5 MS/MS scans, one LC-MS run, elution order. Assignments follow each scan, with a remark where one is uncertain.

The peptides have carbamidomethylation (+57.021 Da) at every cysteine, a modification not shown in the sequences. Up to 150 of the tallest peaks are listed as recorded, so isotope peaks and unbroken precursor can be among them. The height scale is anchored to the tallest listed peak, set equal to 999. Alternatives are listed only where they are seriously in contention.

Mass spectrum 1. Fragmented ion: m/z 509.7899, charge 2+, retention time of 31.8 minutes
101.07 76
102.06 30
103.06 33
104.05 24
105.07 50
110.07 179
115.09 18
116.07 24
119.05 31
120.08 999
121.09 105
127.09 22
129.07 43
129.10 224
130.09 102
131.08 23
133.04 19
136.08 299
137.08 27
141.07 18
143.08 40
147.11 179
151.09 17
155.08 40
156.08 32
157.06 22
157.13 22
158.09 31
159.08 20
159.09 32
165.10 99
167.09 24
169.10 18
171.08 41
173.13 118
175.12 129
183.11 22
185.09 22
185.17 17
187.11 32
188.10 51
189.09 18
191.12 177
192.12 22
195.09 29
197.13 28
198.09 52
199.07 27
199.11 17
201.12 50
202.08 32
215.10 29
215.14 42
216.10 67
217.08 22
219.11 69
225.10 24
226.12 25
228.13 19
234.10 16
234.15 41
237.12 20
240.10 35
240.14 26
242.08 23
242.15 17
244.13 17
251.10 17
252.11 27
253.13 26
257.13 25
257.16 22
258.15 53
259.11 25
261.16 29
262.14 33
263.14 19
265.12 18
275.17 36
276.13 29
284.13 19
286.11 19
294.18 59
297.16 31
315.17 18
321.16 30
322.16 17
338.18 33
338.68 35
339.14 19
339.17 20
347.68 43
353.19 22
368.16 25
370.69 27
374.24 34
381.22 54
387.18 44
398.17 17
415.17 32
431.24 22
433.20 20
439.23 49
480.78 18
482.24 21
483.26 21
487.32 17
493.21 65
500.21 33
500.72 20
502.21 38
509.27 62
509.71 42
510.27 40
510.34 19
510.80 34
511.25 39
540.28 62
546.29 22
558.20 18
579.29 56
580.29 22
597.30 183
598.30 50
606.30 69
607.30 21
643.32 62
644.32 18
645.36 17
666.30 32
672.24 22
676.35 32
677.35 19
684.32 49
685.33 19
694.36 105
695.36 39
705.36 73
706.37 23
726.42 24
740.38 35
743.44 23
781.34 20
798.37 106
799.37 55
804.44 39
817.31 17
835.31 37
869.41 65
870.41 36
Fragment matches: y1 +K at 147.11; y2 +Q at 275.17; y3 +V at 374.24; y4 +I at 487.32; y6 +QQ at 743.44; b2 +FQ at 276.13; y1-H2O at 129.10; y1-NH3 at 130.09; y2-H2O at 257.16; y2-NH3 at 258.15; y6-NH3 at 726.42; b2-NH3 at 259.11; immonium Q at 101.07; immonium F at 120.08; immonium F iso1 at 121.09
ID: FQQQIVQK [0.35]

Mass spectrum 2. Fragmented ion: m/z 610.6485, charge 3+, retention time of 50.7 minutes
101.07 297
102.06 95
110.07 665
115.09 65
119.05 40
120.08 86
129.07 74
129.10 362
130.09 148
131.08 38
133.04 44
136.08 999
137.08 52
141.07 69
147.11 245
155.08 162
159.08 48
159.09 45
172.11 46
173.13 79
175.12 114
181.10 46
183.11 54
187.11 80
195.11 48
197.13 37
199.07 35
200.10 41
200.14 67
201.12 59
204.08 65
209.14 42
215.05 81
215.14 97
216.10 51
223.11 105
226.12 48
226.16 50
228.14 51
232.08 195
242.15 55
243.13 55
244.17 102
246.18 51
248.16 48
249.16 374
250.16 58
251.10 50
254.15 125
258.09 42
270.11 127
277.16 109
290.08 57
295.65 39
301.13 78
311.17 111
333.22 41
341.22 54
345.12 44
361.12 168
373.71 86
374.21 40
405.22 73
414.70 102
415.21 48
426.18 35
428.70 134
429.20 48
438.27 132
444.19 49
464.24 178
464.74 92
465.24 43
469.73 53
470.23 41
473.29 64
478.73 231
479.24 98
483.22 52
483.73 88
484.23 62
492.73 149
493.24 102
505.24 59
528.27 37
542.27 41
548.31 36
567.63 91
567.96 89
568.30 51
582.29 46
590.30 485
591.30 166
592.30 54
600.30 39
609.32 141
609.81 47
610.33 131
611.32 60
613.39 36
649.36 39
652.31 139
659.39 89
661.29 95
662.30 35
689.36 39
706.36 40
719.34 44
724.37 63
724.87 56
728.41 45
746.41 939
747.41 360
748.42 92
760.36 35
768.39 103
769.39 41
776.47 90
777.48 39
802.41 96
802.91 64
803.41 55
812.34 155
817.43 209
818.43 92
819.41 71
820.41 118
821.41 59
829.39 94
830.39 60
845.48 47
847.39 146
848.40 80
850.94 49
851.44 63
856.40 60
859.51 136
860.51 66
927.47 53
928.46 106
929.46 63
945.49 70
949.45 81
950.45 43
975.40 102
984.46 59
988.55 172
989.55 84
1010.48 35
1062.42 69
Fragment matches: y1 +K at 147.11; y2 2+ +N at 131.08; y3 2+ +Q at 195.11; y16 2+ at 851.44; y16 3+ at 567.96; b2 +QS at 216.10; y1-H2O at 129.10; y1-NH3 at 130.09; b2-NH3 at 199.07; a1 at 101.07; immonium E at 102.06; y16 3+ iso1 at 568.30
ID: QSEPSILEIAATNSQNK [0.20]; or QGAKDEPNWKEWTIK [0.05]
Another sequence also explains some of the peaks.

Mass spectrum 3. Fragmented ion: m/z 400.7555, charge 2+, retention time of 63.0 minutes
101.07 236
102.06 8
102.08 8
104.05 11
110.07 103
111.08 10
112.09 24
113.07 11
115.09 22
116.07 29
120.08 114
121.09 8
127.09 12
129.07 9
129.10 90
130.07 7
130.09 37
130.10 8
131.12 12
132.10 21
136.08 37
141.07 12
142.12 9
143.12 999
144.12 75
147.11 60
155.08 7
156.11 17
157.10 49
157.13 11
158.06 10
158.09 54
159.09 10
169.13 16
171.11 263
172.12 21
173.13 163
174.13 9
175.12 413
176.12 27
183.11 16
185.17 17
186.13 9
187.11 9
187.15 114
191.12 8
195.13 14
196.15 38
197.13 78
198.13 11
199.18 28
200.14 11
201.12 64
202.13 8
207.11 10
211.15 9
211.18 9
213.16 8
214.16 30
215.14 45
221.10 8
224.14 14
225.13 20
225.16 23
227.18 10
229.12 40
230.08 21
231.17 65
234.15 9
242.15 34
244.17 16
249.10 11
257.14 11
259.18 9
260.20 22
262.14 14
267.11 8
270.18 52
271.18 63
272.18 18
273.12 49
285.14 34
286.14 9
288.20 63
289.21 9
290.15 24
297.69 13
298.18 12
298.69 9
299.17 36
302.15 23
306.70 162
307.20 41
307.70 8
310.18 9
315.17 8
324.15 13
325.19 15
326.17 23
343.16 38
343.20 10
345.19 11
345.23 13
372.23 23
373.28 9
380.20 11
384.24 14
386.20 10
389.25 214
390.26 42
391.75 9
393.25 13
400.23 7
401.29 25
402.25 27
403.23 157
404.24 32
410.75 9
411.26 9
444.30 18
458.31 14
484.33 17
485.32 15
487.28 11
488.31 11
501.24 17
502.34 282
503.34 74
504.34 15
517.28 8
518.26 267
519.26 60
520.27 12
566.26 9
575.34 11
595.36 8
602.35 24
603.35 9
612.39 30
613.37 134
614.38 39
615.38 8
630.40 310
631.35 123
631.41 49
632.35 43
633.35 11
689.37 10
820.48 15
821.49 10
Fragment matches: y1 +R at 175.12; y2 +I at 288.20; y3 +T at 389.25; y4 +L at 502.34; y5 +Q at 630.40; b2 +GL at 171.11; b3 +Q at 299.17; y1-NH3 at 158.09; y3-NH3 at 372.23; y4-H2O at 484.33; y4-NH3 at 485.32; y5-H2O at 612.39; y5-NH3 at 613.37; y5-H2O 2+ at 306.70; a2 at 143.12; a3 at 271.18; p-H2O 2+ at 391.75; int. LT-CO at 187.15; int. LT-H2O at 197.13; int. LQ-CO at 214.16; int. LT at 215.14; int. LQ at 242.15; int. QLT-H2O at 325.19; int. QLT at 343.20; immonium Q at 101.07; immonium R-NH3 at 112.09; immonium Q iso1 at 102.08; a2 iso1 at 144.12; b2 iso1 at 172.12; y1 iso1 at 176.12; int. LT-H2O iso1 at 198.13; a3 iso1 at 272.18; y2 iso1 at 289.21; y5-H2O 2+ iso1 at 307.20; y5-H2O 2+ iso2 at 307.70; y3 iso1 at 390.26; y4 iso1 at 503.34; y4 iso2 at 504.34
ID: GLQLTIR [0.80]

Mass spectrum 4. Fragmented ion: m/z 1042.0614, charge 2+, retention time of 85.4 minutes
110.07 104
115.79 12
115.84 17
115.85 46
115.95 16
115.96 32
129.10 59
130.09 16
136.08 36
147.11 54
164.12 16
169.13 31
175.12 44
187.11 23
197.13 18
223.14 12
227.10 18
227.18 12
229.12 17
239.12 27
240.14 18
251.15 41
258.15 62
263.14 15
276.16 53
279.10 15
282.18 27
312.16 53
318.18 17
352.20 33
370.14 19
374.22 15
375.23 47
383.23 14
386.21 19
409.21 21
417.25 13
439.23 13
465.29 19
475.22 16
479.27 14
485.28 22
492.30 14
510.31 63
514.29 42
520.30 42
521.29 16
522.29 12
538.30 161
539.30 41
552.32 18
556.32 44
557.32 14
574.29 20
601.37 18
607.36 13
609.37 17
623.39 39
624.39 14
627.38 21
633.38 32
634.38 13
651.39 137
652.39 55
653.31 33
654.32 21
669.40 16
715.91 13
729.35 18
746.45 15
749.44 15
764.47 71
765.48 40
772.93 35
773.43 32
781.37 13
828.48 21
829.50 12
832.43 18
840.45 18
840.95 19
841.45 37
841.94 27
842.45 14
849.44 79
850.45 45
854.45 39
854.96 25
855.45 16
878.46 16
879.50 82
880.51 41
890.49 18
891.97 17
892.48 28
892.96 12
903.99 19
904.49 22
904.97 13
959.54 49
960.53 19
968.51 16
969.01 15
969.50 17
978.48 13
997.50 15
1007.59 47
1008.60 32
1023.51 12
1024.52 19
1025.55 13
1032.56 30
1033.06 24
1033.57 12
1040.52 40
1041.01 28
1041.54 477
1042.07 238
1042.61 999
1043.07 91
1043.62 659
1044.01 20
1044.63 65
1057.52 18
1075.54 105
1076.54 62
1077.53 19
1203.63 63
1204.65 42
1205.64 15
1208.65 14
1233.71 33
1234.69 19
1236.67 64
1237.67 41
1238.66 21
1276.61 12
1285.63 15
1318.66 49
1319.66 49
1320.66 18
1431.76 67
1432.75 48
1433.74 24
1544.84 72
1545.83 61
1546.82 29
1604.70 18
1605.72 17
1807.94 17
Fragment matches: no assignments
ID: unknown

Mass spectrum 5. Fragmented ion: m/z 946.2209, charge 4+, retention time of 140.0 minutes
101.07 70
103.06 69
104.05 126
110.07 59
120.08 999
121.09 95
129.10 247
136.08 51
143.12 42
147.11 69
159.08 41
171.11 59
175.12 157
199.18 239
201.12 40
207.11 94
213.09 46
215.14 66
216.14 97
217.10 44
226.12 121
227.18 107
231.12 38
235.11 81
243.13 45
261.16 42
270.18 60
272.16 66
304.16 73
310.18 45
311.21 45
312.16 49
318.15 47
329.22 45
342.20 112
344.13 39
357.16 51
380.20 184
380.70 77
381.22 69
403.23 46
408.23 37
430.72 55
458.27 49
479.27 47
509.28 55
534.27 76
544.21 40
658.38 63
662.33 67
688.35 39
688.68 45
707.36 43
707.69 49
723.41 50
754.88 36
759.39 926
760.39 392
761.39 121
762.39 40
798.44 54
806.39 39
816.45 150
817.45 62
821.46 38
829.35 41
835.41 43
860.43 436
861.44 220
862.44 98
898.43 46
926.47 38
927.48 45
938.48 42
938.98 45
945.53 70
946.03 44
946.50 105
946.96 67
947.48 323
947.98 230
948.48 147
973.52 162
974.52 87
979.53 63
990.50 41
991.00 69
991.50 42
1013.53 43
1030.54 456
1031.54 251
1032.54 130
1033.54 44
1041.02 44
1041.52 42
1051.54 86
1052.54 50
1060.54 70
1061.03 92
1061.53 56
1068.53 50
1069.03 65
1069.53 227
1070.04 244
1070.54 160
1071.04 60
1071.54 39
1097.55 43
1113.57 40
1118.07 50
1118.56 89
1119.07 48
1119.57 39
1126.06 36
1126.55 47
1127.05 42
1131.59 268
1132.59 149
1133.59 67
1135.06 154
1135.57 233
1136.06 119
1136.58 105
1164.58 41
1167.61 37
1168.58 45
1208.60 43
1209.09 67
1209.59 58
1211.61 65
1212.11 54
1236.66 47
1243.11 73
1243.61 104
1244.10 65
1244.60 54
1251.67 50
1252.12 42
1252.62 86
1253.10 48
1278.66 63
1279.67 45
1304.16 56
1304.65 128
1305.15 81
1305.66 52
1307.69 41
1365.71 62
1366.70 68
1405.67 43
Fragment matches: no assignments
ID: no confident match

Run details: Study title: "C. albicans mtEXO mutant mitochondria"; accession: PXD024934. The sample was prepared from Candida albicans. Recorded for this sample: material: isolated mitochondria; extract: FASP trypsin digest. The digestion used trypsin. The instrument was LTQ Orbitrap Elite, and the fragmentation method was HCD.